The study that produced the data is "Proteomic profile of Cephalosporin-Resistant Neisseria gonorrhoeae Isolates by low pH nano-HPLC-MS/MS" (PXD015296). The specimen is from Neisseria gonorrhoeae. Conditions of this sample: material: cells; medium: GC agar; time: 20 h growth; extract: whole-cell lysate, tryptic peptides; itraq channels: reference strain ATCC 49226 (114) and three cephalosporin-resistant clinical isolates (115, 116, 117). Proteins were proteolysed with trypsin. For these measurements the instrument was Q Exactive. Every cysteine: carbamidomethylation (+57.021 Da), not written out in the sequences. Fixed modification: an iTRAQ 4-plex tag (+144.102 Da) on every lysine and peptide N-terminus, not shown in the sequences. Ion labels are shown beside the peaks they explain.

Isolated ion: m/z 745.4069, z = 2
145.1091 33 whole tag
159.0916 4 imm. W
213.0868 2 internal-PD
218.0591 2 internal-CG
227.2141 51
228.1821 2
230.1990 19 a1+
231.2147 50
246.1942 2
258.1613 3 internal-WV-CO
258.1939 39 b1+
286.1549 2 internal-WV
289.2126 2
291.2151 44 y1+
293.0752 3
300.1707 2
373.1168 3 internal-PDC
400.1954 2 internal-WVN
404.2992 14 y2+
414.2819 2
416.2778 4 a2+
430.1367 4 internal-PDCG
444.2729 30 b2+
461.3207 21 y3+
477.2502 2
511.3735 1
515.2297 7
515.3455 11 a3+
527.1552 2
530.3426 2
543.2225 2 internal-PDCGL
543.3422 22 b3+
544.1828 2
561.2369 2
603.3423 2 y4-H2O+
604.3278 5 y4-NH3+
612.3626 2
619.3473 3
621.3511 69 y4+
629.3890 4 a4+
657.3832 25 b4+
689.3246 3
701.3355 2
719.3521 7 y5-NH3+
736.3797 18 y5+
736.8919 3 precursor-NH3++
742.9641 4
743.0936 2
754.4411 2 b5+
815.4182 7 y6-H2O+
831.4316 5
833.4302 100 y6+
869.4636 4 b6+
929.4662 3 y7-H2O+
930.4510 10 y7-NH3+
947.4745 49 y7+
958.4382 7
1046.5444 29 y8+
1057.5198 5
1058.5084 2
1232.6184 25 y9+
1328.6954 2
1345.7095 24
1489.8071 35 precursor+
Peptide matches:
#1 LWVNPDCGLK	99%
Modifications: only the fixed ones; Molecular formula: C62[13C]6H108N16[15N]2O17S; Matched intensity: 77%; Cleavages seen: 9 of 9; Organism: Neisseria gonorrhoeae; Neutral mass: 1488.799 Da